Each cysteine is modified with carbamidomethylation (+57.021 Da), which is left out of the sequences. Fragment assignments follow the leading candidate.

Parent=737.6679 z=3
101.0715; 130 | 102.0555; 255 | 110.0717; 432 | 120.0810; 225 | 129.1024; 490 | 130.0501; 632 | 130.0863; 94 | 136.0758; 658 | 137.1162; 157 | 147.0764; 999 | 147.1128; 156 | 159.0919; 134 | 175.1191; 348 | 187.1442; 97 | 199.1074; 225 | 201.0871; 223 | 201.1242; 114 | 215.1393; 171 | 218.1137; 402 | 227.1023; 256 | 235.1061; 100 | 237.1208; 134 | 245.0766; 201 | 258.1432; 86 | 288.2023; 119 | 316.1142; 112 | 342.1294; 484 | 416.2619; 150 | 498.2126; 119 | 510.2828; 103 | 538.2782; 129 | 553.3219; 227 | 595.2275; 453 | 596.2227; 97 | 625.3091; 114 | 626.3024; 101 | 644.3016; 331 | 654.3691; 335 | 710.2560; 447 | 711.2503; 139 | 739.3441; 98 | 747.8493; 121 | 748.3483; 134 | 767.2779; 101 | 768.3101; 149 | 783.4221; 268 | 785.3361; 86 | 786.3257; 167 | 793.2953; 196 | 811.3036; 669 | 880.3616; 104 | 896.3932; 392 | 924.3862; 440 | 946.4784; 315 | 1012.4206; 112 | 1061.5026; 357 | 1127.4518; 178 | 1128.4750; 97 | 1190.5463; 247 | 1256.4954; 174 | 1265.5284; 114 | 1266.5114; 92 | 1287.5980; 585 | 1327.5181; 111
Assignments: {"y1": 175.1191, "y2": 288.2023, "y3": 416.2619, "y4": 553.3219, "y5": 654.3691, "y7": 946.4784, "y8": 1061.5026, "y9": 1190.5463, "y10": 1287.5980, "y10++": 644.3016, "b4": 595.2275, "b5": 710.2560, "b6": 811.3036, "b7": 924.3862, "b6-H2O": 793.2953, "a7": 896.3932, "internal TI-CO": 187.1442, "internal PE-CO": 199.1074, "internal TI": 215.1393, "internal PE": 227.1023, "internal ED": 245.0766, "internal PED": 342.1294, "imm(Q)": 101.0715, "imm(E)": 102.0555, "imm(H)": 110.0717, "imm(Y)": 136.0758}
ID: YRCN(deam)DTIPEDYETHQLR, probability 0.99
Calculated monoisotopic mass: 2209.9698 Da; Precursor mass error: +5.4 ppm; Cleavages seen: 12 of 16; Protein match: Cartilage oligomeric matrix protein (COMP, P49747); Species: Homo sapiens; Measured neutral mass: 2209.982 Da; Residues the ladder does not order: Y1-N4, Y11-E12

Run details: Derived from Homo sapiens. Experimental condition: material: breast tumour tissue (FFPE) spiked with super-SILAC mix. The proteins were cleaved with trypsin. MS2 fragmentation method: HCD.